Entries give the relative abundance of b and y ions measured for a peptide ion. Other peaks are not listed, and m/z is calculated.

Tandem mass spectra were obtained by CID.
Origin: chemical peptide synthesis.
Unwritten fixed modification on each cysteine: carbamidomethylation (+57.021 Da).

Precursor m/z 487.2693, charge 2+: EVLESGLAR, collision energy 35
(175.119,600) (y1)
(229.118,1100) (b2)
(246.156,2800) (y2)
(316.672,100) (y6²⁺)
(342.202,300) (b3)
(359.240,700) (y3)
(373.214,3201) (y7²⁺)
(416.262,3601) (y4)
(471.245,500) (b4)
(503.294,10000) (y5)
(558.277,300) (b5)
(615.298,100) (b6)
(632.336,4600) (y6)
(728.383,200) (b7)
(745.420,3401) (y7)
(799.420,100) (b8)

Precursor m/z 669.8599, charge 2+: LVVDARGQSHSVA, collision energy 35
(213.160,506) (b2)
(276.155,127) (y3)
(312.228,633) (b3)
(327.700,127) (b6²⁺)
(343.167,253) (y7²⁺)
(413.214,886) (y4)
(420.240,127) (b8²⁺)
(421.217,127) (y8²⁺)
(427.255,1013) (b4)
(456.736,1140) (y9²⁺)
(463.756,127) (b9²⁺)
(498.292,253) (b5)
(500.246,1772) (y5)
(514.249,759) (y10²⁺)
(532.286,4558) (b10²⁺)
(563.784,3037) (y11²⁺)
(575.802,10000) (b11²⁺)
(613.318,886) (y12²⁺)
(625.336,7974) (b12²⁺)
(628.305,253) (y6)
(654.393,1140) (b6)
(685.326,380) (y7)
(711.415,253) (b7)
(839.473,2405) (b8)
(841.427,506) (y8)
(912.465,2405) (y9)
(926.505,2025) (b9)
(1027.492,1013) (y10)
(1063.564,1140) (b10)
(1126.560,1266) (y11)

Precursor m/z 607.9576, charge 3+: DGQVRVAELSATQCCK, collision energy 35
(298.120,159) (y4²⁺)
(301.114,317) (b3)
(307.143,476) (y2)
(328.180,159) (b6²⁺)
(348.644,1111) (y5²⁺)
(363.698,317) (b7²⁺)
(384.162,793) (y6²⁺)
(400.183,317) (b4)
(427.678,2063) (y7²⁺)
(428.220,793) (b8²⁺)
(467.174,3491) (y3)
(484.762,5557) (b9²⁺)
(528.278,5078) (b10²⁺)
(548.742,1111) (y9²⁺)
(556.284,793) (b5)
(563.796,10000) (b11²⁺)
(584.260,635) (y10²⁺)
(595.233,3333) (y4)
(614.320,635) (b12²⁺)
(655.352,476) (b6)
(678.349,3650) (b13²⁺)
(696.280,6982) (y5)
(711.845,793) (y12²⁺)
(726.389,952) (b7)
(758.365,1587) (b14²⁺)
(761.379,476) (y13²⁺)
(767.317,2856) (y6)
(825.409,317) (y14²⁺)
(838.380,2063) (b15²⁺)
(853.919,317) (y15²⁺)
(854.349,2539) (y7)
(855.432,3333) (b8)
(967.434,476) (y8)
(968.516,1904) (b9)
(1055.548,635) (b10)
(1096.476,159) (y9)
(1126.585,159) (b11)

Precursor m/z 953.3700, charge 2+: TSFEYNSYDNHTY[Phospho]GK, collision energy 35
(336.155,400) (b3)
(447.164,3301) (y3)
(457.674,400) (y7²⁺)
(465.198,1500) (b4)
(539.206,200) (y8²⁺)
(548.212,3101) (y4)
(582.721,400) (y9²⁺)
(628.261,600) (b5)
(639.743,700) (y10²⁺)
(679.768,600) (b11²⁺)
(685.271,3101) (y5)
(721.275,3899) (y11²⁺)
(730.292,100) (b12²⁺)
(742.304,1500) (b6)
(785.796,3501) (y12²⁺)
(799.313,5200) (y6)
(829.336,1500) (b7)
(851.807,3501) (b13²⁺)
(859.330,10000) (y13²⁺)
(880.317,1801) (b14²⁺)
(902.846,2400) (y14²⁺)
(914.340,7402) (y7)
(992.400,400) (b8)
(1077.404,5000) (y8)
(1107.427,1600) (b9)
(1164.436,7300) (y9)
(1221.469,800) (b10)
(1278.479,8301) (y10)
(1358.528,3101) (b11)
(1441.542,4399) (y11)
(1459.576,1400) (b12)
(1570.585,200) (y12)
(1702.606,1500) (b13)
(1717.653,200) (y13)
(1759.627,200) (b14)

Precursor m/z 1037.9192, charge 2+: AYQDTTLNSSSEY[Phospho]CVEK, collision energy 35
(363.166,300) (b3)
(375.224,400) (y3)
(478.193,600) (b4)
(535.254,1500) (y4)
(579.241,1100) (b5)
(680.289,1100) (b6)
(698.279,200) (y11²⁺)
(778.284,2100) (y5)
(793.373,2000) (b7)
(799.326,300) (y13²⁺)
(856.840,100) (y14²⁺)
(907.416,3101) (b8)
(920.869,800) (y15²⁺)
(994.448,5498) (b9)
(1002.401,800) (y16²⁺)
(1081.391,5298) (y8)
(1168.423,6899) (y9)
(1282.466,10000) (y10)
(1297.554,500) (b12)
(1395.550,4500) (y11)
(1496.597,2700) (y12)
(1540.584,800) (b13)
(1597.645,1100) (y13)
(1712.672,1500) (y14)
(1799.683,500) (b15)
(1928.726,600) (b16)